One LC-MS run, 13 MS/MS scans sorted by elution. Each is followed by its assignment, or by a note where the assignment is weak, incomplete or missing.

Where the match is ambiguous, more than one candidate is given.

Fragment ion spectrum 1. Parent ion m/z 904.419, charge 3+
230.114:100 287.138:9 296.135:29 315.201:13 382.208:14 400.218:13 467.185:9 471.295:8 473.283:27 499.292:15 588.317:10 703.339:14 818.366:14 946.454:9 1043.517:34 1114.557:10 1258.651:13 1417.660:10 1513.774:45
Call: TGALGVEEAHEAETSDAPKDDDAQVR (prob. 0.90)
Elemental formula: C110H175N33O47
Cleavages seen: 11 of 25
Measured neutral mass: 2710.235 Da
Order not fixed by the main ion series: T1-A3, L4-G5, E7-E13, T14-D16, A23-R26
Ions assigned:
230.114 100 b3
287.138 9 ?
296.135 29 ?
315.201 13 ?
382.208 14 b5-H2O
400.218 13 b5
467.185 9 ?
471.295 8 a6
473.283 27 y4
499.292 15 b6
588.317 10 y5
703.339 14 y6
818.366 14 y7
946.454 9 y8
1043.517 34 y9
1114.557 10 y10
1258.651 13 ?
1417.660 10 y13
1513.774 45 ?

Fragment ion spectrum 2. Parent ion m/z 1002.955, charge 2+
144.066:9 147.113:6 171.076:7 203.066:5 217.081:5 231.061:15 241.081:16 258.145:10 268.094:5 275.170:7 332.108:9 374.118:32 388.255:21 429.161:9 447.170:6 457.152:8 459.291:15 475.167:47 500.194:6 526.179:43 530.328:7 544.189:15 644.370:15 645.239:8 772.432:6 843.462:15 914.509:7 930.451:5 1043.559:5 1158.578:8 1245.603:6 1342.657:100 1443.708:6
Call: (+42.01)-TDDTSTPSDEAAQNAALQK (prob. 0.99)
Elemental formula: C80H129N23O37
Cleavages seen: 16 of 18
Measured neutral mass: 2003.895 Da
Order not fixed by the main ion series: D9-E10
Ions assigned:
144.066 9 b1
147.113 6 y1
171.076 7 ?
203.066 5 SD internal
217.081 5 DT internal
231.061 15 DD internal
241.081 16 b2-H2O
258.145 10 y2-NH3
268.094 5 ?
275.170 7 y2
332.108 9 DDT internal
374.118 32 b3
388.255 21 y3
429.161 9 PSDE internal
447.170 6 a4
457.152 8 b4-H2O
459.291 15 y4
475.167 47 b4
500.194 6 PSDEA internal
526.179 43 ?
530.328 7 y5
544.189 15 b5-H2O
644.370 15 y6
645.239 8 b6-H2O
772.432 6 y7
843.462 15 y8
914.509 7 y9
930.451 5 ?
1043.559 5 ?
1158.578 8 y11
1245.603 6 y12
1342.657 100 y13
1443.708 6 y14

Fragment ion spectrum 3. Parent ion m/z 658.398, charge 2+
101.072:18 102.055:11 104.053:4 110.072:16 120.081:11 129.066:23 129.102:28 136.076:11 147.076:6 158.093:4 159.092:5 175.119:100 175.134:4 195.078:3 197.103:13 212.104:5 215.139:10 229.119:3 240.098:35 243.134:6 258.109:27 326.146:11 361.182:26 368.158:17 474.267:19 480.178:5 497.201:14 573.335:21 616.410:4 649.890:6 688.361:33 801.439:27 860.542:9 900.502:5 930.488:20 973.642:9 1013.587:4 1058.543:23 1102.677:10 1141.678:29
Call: GREIMLSLLKR (prob. 0.99)
Elemental formula: C57H106N18O15S
Cleavages seen: 6 of 10
Measured neutral mass: 1314.781 Da
Order not fixed by the main ion series: G1-R2, E3-I4, M5-L6, S7-L8
Ions assigned:
101.072 18 ?
102.055 11 imm. E
104.053 4 imm. M
110.072 16 ?
120.081 11 ?
129.066 23 ?
129.102 28 ?
136.076 11 ?
147.076 6 ?
158.093 4 y1-NH3
159.092 5 ?
175.119 100 y1
175.134 4 ?
195.078 3 ?
197.103 13 b2-NH3
212.104 5 ?
215.139 10 ?
229.119 3 ?
240.098 35 ?
243.134 6 ?
258.109 27 ?
326.146 11 b3-NH3
361.182 26 ?
368.158 17 ?
474.267 19 ?
480.178 5 ?
497.201 14 ?
573.335 21 ?
616.410 4 y5
649.890 6 p-NH3(2+)
688.361 33 ?
801.439 27 ?
860.542 9 y7
900.502 5 b8
930.488 20 ?
973.642 9 ?
1013.587 4 b9
1058.543 23 ?
1102.677 10 y9
1141.678 29 b10
Another precursor seems to contribute: EQQELDVIGER, 2+, precursor 658.33. Ions: b2 258.109, y3 361.182, y4 474.267, y5 573.335, y6 688.361, y8 930.488

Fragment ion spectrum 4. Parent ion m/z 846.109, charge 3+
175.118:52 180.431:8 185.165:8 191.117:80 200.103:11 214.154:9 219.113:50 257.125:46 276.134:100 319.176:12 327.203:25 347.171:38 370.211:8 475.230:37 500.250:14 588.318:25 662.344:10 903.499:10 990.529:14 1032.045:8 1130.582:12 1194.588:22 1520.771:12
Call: AFGAQIVLTDPTKGM(+15.99)SGAIEETKR (prob. 0.90)
Elemental formula: C109H182N30O37S
Cleavages seen: 11 of 23
Measured neutral mass: 2535.305 Da
Order not fixed by the main ion series: A1-F2, V7-D10, P11-K13, G14-M15, G17-I19, E20-K23
Ions assigned:
175.118 52 y1
180.431 8 ?
185.165 8 ?
191.117 80 a2
200.103 11 AQ internal
214.154 9 ?
219.113 50 b2
257.125 46 GAQ internal
276.134 100 b3
319.176 12 a4
327.203 25 PTK internal
347.171 38 b4
370.211 8 GAQI internal
475.230 37 b5
500.250 14 ?
588.318 25 b6
662.344 10 y5
903.499 10 y8
990.529 14 y9
1032.045 8 ?
1130.582 12 y11-CH4SO
1194.588 22 y11
1520.771 12 y14

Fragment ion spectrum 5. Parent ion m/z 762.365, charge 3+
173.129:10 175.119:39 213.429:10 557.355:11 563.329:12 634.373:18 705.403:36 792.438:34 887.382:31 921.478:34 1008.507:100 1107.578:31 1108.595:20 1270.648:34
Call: YGFHGTSHQYVSESAAAFLGR (prob. 0.99)
Elemental formula: C103H145N29O31
Cleavages seen: 10 of 20
Measured neutral mass: 2284.073 Da
Order not fixed by the main ion series: Y1-H8, A17-G20
Ions assigned:
173.129 10 ?
175.119 39 y1
213.429 10 ?
557.355 11 ?
563.329 12 y5
634.373 18 y6
705.403 36 y7
792.438 34 y8
887.382 31 b8
921.478 34 y9
1008.507 100 y10
1107.578 31 y11
1108.595 20 ?
1270.648 34 y12

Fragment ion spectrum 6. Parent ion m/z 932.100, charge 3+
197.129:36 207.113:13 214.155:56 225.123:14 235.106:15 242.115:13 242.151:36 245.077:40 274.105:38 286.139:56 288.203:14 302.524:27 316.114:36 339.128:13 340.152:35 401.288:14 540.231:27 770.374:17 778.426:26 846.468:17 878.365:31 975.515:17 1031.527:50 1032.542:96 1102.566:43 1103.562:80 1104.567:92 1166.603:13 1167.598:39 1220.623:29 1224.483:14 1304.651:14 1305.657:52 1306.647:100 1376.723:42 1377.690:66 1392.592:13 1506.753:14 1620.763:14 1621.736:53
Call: VGESTATVLTNDLTHDYVHENSAYAS (prob. 0.60) or other (prob. 0.40)
Measured neutral mass: 2793.278 Da
Ions assigned:
197.129 36 ?
207.113 13 ?
214.155 56 ?
225.123 14 ?
235.106 15 ?
242.115 13 ?
242.151 36 ?
245.077 40 ?
274.105 38 ?
286.139 56 b3
288.203 14 ?
302.524 27 ?
316.114 36 ?
339.128 13 ?
340.152 35 y3
401.288 14 ?
540.231 27 ?
770.374 17 b15(2+)
778.426 26 ?
846.468 17 ?
878.365 31 y8
975.515 17 ?
1031.527 50 ?
1032.542 96 ?
1102.566 43 ?
1103.562 80 ?
1104.567 92 ?
1166.603 13 ?
1167.598 39 ?
1220.623 29 ?
1224.483 14 ?
1304.651 14 ?
1305.657 52 ?
1306.647 100 ?
1376.723 42 ?
1377.690 66 ?
1392.592 13 y12
1506.753 14 ?
1620.763 14 ?
1621.736 53 ?

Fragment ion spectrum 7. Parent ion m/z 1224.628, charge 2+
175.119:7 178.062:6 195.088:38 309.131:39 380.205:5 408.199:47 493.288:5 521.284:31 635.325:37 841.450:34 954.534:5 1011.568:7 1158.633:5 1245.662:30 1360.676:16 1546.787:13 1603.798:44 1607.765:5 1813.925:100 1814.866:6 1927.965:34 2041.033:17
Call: GHNVLNPIGWDSFGLPAENAAIR (prob. 0.99)
Elemental formula: C110H166N32O32
Cleavages seen: 14 of 22
Measured neutral mass: 2447.241 Da
Order not fixed by the main ion series: G1-H2, P7-I8, P16-I22
Ions assigned:
175.119 7 y1
178.062 6 ?
195.088 38 b2
309.131 39 b3
380.205 5 a4
408.199 47 b4
493.288 5 a5
521.284 31 b5
635.325 37 b6
841.450 34 y8
954.534 5 y9
1011.568 7 y10
1158.633 5 y11
1245.662 30 y12
1360.676 16 y13
1546.787 13 y14
1603.798 44 y15
1607.765 5 ?
1813.925 100 y17
1814.866 6 ?
1927.965 34 y18
2041.033 17 y19

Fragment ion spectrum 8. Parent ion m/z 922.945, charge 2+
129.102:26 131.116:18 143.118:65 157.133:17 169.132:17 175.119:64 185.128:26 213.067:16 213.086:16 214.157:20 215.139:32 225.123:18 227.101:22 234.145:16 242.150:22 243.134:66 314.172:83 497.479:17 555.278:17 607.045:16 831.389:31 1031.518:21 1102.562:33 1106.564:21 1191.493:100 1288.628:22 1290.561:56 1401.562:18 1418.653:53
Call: ELALQVC(+57.02)EAFESYASK (prob. 0.99)
Elemental formula: C81H125N19O28S
Cleavages seen: 7 of 15
Measured neutral mass: 1843.875 Da
Order not fixed by the main ion series: E1-L2, L4-Q5, C7-A9, F10-E11, S12-A14, S15-K16
Ions assigned:
129.102 26 y1-H2O
131.116 18 ?
143.118 65 ?
157.133 17 LA-CO internal
169.132 17 ?
175.119 64 ?
185.128 26 LA internal
213.067 16 ?
213.086 16 ?
214.157 20 LQ-CO internal
215.139 32 a2
225.123 18 b2-H2O
227.101 22 ?
234.145 16 y2
242.150 22 LQ internal
243.134 66 b2
314.172 83 b3
497.479 17 ?
555.278 17 y5
607.045 16 ?
831.389 31 y7
1031.518 21 ?
1102.562 33 ?
1106.564 21 ?
1191.493 100 y10
1288.628 22 ?
1290.561 56 y11
1401.562 18 ?
1418.653 53 ?

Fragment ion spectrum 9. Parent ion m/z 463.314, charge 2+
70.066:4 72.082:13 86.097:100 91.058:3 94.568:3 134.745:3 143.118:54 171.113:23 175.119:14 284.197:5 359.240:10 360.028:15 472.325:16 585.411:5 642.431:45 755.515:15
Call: GLLGLLLAR (prob. 0.99)
Elemental formula: C43H80N12O10
Cleavages seen: 6 of 8
Measured neutral mass: 924.613 Da
Order not fixed by the main ion series: G1-L2, L7-A8
Ions assigned:
70.066 4 ?
72.082 13 ?
86.097 100 imm. L/I
91.058 3 ?
94.568 3 ?
134.745 3 ?
143.118 54 a2
171.113 23 b2
175.119 14 y1
284.197 5 b3
359.240 10 y3
360.028 15 ?
472.325 16 y4
585.411 5 y5
642.431 45 y6
755.515 15 y7

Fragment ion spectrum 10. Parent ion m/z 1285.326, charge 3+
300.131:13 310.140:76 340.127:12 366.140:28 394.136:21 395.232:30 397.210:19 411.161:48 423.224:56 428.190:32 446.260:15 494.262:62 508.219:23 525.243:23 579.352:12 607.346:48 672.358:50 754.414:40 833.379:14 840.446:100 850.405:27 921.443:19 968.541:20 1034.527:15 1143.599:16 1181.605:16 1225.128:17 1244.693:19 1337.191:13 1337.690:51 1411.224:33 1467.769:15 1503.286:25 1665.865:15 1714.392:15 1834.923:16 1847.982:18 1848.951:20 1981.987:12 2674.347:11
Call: AQGGNPPDIAIFPQPGLFADFANRDYLKPAPEAVEK (prob. 0.90)
Elemental formula: C177H265N45O52
Cleavages seen: 12 of 35
Measured neutral mass: 3852.956 Da
Order not fixed by the main ion series: A1-N5, P7-I9, P13-D20, F21-D25, Y26-L27, P29-A30, P31-E32, A33-K36
Ions assigned:
300.131 13 ?
310.140 76 PPD internal
340.127 12 ?
366.140 28 ?
394.136 21 ?
395.232 30 ?
397.210 19 PDIA internal
411.161 48 b5-NH3
423.224 56 PPDI internal
428.190 32 b5
446.260 15 y4
494.262 62 PPDIA internal
508.219 23 b6-NH3
525.243 23 b6
579.352 12 ?
607.346 48 PPDIAI internal
672.358 50 y6
754.414 40 ?
833.379 14 b9-NH3
840.446 100 y8
850.405 27 b9
921.443 19 b10
968.541 20 y9
1034.527 15 b11
1143.599 16 ?
1181.605 16 b12
1225.128 17 ?
1244.693 19 y11
1337.191 13 y24(2+)
1337.690 51 ?
1411.224 33 ?
1467.769 15 ?
1503.286 25 ?
1665.865 15 ?
1714.392 15 ?
1834.923 16 ?
1847.982 18 y16
1848.951 20 ?
1981.987 12 ?
2674.347 11 ?

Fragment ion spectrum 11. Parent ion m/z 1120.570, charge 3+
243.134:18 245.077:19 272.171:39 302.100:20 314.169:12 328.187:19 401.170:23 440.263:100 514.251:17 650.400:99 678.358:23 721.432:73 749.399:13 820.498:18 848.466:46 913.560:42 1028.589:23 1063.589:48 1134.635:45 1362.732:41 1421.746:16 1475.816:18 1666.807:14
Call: AGHDVVVAVSAM(+15.99)GDTTDELLDLANEVAPIPAPR (prob. 0.90)
Elemental formula: C144H235N39O51S
Cleavages seen: 12 of 32
Measured neutral mass: 3358.688 Da
Order not fixed by the main ion series: A1-V7, S10-L19, D21-L22, N24-E25, P28-I29, P30-A31, P32-R33
Ions assigned:
243.134 18 EL internal
245.077 19 DE internal
272.171 39 y2
302.100 20 ?
314.169 12 DVV internal
328.187 19 ?
401.170 23 ?
440.263 100 y4
514.251 17 ?
650.400 99 y6
678.358 23 b7
721.432 73 y7
749.399 13 b8
820.498 18 y8
848.466 46 b9
913.560 42 ?
1028.589 23 ?
1063.589 48 y10
1134.635 45 y11
1362.732 41 y13
1421.746 16 ?
1475.816 18 y14
1666.807 14 ?
Another precursor seems to contribute: LVDEGVSGLFALGSTGETAYFTDDQRVELLR, 3+, precursor 1120.24. Ions: b3 328.187, b5 514.251, y7 913.560, y8 1028.589

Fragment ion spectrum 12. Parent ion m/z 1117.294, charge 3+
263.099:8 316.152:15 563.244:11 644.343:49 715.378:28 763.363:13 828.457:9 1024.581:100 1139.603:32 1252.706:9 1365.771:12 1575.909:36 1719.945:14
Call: TVDFSNVILILTSNLGSPILIDPVLAPDEKR (prob. 0.90)
Elemental formula: C152H253N37O47
Cleavages seen: 11 of 30
Measured neutral mass: 3348.860 Da
Order not fixed by the main ion series: T1-D3, F4-V7, I8-L15, G16-S17, P18-I19, P23-V24, P27-R31
Ions assigned:
263.099 8 ?
316.152 15 b3
563.244 11 ?
644.343 49 y5
715.378 28 y6
763.363 13 b7
828.457 9 y7
1024.581 100 y9
1139.603 32 y10
1252.706 9 y11
1365.771 12 y12
1575.909 36 y14
1719.945 14 y16

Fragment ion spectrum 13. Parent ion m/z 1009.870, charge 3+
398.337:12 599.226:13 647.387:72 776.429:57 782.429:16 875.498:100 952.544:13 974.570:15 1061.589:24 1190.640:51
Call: GGPVGLSTLAVAVGEEAETVESVVEPYLVR (prob. 0.90)
Elemental formula: C134H219N33O46
Cleavages seen: 7 of 29
Measured neutral mass: 3026.588 Da
Order not fixed by the main ion series: G1-V11, A12-V20, P26-R30
Ions assigned:
398.337 12 ?
599.226 13 ?
647.387 72 y5
776.429 57 y6
782.429 16 ?
875.498 100 y7
952.544 13 b11
974.570 15 y8
1061.589 24 y9
1190.640 51 y10

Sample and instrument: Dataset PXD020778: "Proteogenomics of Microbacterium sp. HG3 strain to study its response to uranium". The sample was taken from Microbacterium sp. Peptides were produced with trypsin as the protease. Recorded on Q Exactive HF.